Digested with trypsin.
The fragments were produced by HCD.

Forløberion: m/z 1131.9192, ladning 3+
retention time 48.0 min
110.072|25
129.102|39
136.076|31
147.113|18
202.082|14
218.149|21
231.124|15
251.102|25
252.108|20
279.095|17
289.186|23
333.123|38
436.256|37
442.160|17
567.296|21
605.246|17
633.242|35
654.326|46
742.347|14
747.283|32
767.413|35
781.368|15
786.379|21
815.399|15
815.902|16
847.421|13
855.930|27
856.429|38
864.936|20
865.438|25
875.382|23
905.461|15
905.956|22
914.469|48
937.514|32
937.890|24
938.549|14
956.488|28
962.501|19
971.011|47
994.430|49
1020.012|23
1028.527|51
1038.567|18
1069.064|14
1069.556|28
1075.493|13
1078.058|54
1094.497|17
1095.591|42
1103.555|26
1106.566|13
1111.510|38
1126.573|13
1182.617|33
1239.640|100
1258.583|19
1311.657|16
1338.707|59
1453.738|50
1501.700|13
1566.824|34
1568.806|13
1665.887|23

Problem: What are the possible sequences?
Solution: NSMYHNKHVFKDKVVLDVGSGTGILSMFAAK
Reliability: firm, 99%
Alternative assignments: none in contention

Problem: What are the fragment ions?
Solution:
y1	147.113
y2	218.149
y3	289.186
y4	436.256
y5	567.296
y6	654.326
y7	767.413
y9	937.514
y10	1038.567
y11	1095.591
y12	1182.617
y13	1239.640
y14	1338.707
y15	1453.738
y16	1566.824
y17	1665.887
b2	202.082
b3	333.123
b5	633.242
b6	747.283
b7	875.382
b9	1111.510
b10	1258.583
b12	1501.700
b13^2	815.399
b14^2	864.936
b15^2	914.469
b16^2	971.011
b17^2	1028.527
b18^2	1078.058
b19^2	1106.566
y1-H2O	129.102
b8-H2O	994.430
b12-H2O^2	742.347
b14-H2O^2	855.930
b14-NH3^2	856.429
b15-H2O^2	905.461
b15-NH3^2	905.956
b16-NH3^2	962.501
b17-NH3^2	1020.012
a5	605.246
internal HN	252.108
imm H	110.072
imm Y	136.076
b13^2+i	815.902
b14^2+i	865.438

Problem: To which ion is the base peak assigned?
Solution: mz=1239.640; ion=y13; description=the last 13 residues (GSGTGILSMFAAK), charge 1+

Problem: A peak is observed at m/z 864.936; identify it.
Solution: What appears at m/z 864.936 is b14^2, namely the first 14 residues (NSMYHNKHVFKDKV), charge 2+.